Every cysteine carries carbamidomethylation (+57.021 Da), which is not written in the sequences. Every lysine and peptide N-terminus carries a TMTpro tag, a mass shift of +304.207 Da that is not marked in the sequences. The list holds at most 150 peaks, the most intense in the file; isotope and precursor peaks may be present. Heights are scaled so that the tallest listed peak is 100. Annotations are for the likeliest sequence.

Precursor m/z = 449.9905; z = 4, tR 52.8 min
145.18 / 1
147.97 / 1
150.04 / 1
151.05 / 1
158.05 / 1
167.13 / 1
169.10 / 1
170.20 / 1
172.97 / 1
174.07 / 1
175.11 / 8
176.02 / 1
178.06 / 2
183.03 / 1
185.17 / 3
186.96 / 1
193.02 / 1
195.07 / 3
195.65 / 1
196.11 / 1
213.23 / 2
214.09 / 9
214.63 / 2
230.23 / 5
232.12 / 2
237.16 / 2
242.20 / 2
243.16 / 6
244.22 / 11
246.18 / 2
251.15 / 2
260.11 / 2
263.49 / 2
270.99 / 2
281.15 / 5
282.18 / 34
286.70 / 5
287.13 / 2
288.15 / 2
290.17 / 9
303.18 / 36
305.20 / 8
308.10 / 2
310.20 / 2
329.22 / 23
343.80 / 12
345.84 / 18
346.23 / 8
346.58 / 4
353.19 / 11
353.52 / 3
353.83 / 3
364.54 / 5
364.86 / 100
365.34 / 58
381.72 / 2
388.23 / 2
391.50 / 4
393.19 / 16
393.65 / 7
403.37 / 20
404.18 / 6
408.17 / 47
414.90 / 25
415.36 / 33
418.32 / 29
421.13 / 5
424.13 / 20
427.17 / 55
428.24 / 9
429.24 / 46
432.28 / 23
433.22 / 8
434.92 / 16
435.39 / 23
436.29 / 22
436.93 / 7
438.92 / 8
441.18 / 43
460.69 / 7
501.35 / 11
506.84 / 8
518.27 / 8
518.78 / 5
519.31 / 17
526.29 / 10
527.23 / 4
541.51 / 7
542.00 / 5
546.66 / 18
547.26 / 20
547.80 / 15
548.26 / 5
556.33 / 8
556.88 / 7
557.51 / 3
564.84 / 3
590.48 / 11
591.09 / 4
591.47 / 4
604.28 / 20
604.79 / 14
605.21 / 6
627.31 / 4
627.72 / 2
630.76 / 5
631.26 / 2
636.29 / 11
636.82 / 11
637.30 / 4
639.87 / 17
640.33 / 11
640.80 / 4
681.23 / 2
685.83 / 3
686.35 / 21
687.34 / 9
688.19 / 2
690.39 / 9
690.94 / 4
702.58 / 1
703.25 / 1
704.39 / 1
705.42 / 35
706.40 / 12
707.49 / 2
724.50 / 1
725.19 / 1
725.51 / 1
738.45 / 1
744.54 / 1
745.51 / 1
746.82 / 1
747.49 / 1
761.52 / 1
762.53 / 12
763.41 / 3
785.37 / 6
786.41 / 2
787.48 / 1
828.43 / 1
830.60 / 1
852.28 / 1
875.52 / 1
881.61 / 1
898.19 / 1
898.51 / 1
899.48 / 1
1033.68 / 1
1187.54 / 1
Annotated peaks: y(1)+ at 175.11; y(3)++ at 214.09; y(2)+ at 290.17; y(5)++ at 343.80; y(9)+++ at 364.86; y(6)++ at 393.19; y(10)+++ at 403.37; b(1)+ at 418.32; y(3)+ at 427.17; y(3)+ M+1 at 428.24; b(2)-H2O+ at 501.35; b(7)++ at 506.84; y(8)++ at 518.27; b(2)+ at 519.31; y(4)+ at 526.29; y(4)+ M+1 at 527.23; y(9)++ at 546.66; b(8)++ at 556.33; b(3)+ at 590.48; y(10)++ at 604.28; b(9)++ at 636.29; y(11)++ at 639.87; y(5)+ at 686.35; y(5)+ M+1 at 687.34; y(12)++ at 690.39; b(4)+ at 705.42; b(4)+ M+1 at 706.40; b(5)+ at 762.53; b(5)+ M+1 at 763.41; y(6)+ at 785.37; y(6)+ M+1 at 786.41
Match: LTADGHLVCVHDR [99%]
Mods: only the fixed ones
Formula: C70[13C]7H126N22[15N]2O23S
Calculated monoisotopic mass: 1795.9324 Da
Error: +0.3 ppm
Intensity explained: 39%
Bonds covered: 11 of 12
Observed mass: 1795.933 Da
Order not fixed by the main ion series: H6-L7

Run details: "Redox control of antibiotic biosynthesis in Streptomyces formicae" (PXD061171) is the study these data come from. Derived from Streptomyces formicae. Experimental condition: material: whole-cell biomass; medium: SFM agar; time: 5 days growth. Proteins were digested with trypsin. Note that the data were acquired on Orbitrap Eclipse with CID fragmentation. Fragment masses are of low resolution, good to about 0.5 m/z.